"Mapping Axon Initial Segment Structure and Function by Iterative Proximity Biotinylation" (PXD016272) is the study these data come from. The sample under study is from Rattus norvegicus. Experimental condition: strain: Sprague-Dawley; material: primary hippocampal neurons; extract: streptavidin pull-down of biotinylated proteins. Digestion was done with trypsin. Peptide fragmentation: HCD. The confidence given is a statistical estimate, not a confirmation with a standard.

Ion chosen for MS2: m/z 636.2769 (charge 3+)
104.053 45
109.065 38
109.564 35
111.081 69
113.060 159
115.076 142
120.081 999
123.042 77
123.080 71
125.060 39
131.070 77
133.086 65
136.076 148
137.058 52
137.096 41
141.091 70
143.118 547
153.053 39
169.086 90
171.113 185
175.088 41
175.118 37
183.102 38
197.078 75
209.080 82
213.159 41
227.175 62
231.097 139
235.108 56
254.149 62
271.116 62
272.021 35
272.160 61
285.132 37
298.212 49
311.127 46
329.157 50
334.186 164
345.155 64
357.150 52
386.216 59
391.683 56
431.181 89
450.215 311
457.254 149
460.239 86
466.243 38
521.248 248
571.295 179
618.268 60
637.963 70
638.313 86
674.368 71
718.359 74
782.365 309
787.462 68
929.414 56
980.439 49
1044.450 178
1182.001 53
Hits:
1) GITEEAMMDFFNAQM(+15.99)R	0.99
PTMs: oxidation on M15 | Calculated monoisotopic mass: 1905.8059 Da | Mass error: +1.5 ppm | Order not shown by the fragments: G1-I2, E4-M8, F11-N12, Q14-M15
Peak labels:
104.053 45 imm M
109.065 38 ?
109.564 35 ?
111.081 69 ?
113.060 159 ?
115.076 142 ?
120.081 999 imm F
123.042 77 ?
123.080 71 ?
125.060 39 ?
131.070 77 ?
133.086 65 ?
136.076 148 ?
137.058 52 ?
137.096 41 ?
141.091 70 ?
143.118 547 a(2)
153.053 39 ?
169.086 90 ?
171.113 185 b(2)
175.088 41 ?
175.118 37 y(1)
183.102 38 ?
197.078 75 ?
209.080 82 ?
213.159 41 ?
227.175 62 ?
231.097 139 int TE
235.108 56 ?
254.149 62 b(3)-18
271.116 62 ?
272.021 35 ?
272.160 61 b(3)
285.132 37 ?
298.212 49 ?
311.127 46 ?
329.157 50 ?
334.186 164 ?
345.155 64 ?
357.150 52 ?
386.216 59 y(3)-64
391.683 56 y(6)^2
431.181 89 ?
450.215 311 y(3)
457.254 149 y(4)-64
460.239 86 ?
466.243 38 ?
521.248 248 y(4)
571.295 179 y(5)-64
618.268 60 y(5)-17
637.963 70 ?
638.313 86 ?
674.368 71 ?
718.359 74 y(6)-64
782.365 309 y(6)
787.462 68 ?
929.414 56 y(7)
980.439 49 ?
1044.450 178 y(8)
1182.001 53 ?